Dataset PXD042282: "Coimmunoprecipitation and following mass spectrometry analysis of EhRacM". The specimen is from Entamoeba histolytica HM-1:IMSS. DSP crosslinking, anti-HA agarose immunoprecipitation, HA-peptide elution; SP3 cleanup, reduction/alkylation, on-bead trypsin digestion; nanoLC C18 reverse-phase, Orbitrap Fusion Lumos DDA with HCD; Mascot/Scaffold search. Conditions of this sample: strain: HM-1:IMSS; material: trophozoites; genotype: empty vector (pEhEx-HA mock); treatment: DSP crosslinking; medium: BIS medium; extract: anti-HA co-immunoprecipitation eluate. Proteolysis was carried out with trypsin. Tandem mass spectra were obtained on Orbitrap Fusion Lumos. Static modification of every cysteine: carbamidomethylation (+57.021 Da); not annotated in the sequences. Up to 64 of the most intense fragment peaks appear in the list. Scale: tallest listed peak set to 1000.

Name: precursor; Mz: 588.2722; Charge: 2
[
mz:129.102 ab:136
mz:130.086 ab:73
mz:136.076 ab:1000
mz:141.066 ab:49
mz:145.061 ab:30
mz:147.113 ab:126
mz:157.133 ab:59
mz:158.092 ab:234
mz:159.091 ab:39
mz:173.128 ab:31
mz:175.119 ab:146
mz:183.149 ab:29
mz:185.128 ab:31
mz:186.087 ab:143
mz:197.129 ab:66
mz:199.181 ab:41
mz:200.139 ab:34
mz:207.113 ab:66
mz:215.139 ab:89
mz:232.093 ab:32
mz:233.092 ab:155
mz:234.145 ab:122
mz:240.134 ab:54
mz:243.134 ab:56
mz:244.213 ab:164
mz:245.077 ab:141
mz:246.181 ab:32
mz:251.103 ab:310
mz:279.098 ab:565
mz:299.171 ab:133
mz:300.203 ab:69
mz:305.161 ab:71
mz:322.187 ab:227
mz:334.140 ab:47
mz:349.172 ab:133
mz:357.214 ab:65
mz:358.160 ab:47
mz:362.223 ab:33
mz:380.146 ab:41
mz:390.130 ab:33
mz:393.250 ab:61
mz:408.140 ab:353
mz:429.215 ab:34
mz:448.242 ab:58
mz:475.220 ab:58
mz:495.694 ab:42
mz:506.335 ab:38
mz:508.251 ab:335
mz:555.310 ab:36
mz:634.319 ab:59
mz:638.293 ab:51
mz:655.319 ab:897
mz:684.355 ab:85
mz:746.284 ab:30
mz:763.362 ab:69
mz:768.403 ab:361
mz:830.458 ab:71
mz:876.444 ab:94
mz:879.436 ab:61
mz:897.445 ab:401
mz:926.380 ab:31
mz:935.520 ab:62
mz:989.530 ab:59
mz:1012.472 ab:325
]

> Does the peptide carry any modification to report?
Nope.

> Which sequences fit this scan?
  YDEIFGEFR (prob. 99%)

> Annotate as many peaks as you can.
136.076: imm. Y, 158.092: y1-NH3, 175.119: y1, 215.139: internal-EI-CO, 243.134: internal-EI, 245.077: internal-DE, 251.103: a2, 279.098: b2, 305.161: y2-NH3, 322.187: y2, 334.140: internal-FGE, 358.160: internal-DEI, 380.146: a3, 390.130: b3-H2O, 408.140: b3, 508.251: y4, 638.293: y5-NH3, 655.319: y5, 768.403: y6, 879.436: y7-H2O, 897.445: y7, 1012.472: y8

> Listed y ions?
y1, y2, y4, y5, y6, y7 and y8.